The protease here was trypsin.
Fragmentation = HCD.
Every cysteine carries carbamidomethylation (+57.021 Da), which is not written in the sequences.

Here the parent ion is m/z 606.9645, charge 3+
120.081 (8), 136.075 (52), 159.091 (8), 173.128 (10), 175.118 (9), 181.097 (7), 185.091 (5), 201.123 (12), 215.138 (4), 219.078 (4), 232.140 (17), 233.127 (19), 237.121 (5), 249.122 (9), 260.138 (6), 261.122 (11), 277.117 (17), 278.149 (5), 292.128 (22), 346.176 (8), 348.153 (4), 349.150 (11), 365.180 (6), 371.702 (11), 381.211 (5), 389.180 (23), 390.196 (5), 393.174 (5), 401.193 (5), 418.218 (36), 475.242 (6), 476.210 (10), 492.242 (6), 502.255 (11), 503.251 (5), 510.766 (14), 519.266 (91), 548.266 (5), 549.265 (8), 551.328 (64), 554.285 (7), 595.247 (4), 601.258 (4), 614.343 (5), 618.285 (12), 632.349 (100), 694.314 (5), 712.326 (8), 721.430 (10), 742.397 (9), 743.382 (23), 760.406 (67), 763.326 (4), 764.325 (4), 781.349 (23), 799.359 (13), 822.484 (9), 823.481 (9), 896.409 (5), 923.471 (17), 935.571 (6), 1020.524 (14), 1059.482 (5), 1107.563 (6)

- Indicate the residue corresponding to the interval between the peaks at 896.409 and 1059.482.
  Between the peaks lies a gap of 163.073, matching tyrosine (Y), for which the residue mass is 163.063.

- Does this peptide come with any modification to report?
  The answer is no.

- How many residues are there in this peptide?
  Its length is 15 residues.

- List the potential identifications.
  VTYQGYSPYQLTWGR
Conf.: 0.99

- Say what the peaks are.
  136.075	Imm-Y
159.091	Imm-W
173.128	a2
175.118	y1
185.091	internal SP
201.123	b2
215.138	internal LT
232.140	y2
233.127	internal PY-CO
260.138	y4²⁺
261.122	internal PY
292.128	internal YQ
346.176	b3-H2O
348.153	internal YSP
349.150	internal YQG
371.702	y6-H2O²⁺
389.180	internal PYQ
393.174	internal TYQ
401.193	y3-NH3
418.218	y3
476.210	internal SPYQ
492.242	b4
502.255	y8-NH3²⁺
510.766	y8²⁺
519.266	y4
549.265	b5
554.285	y9²⁺
614.343	y5-H2O
632.349	y5
694.314	b6-H2O
712.326	b6
742.397	y6-H2O
743.382	y6-NH3
760.406	y6
781.349	b7-H2O
799.359	b7
896.409	b8
923.471	y7
1020.524	y8
1059.482	b9
1107.563	y9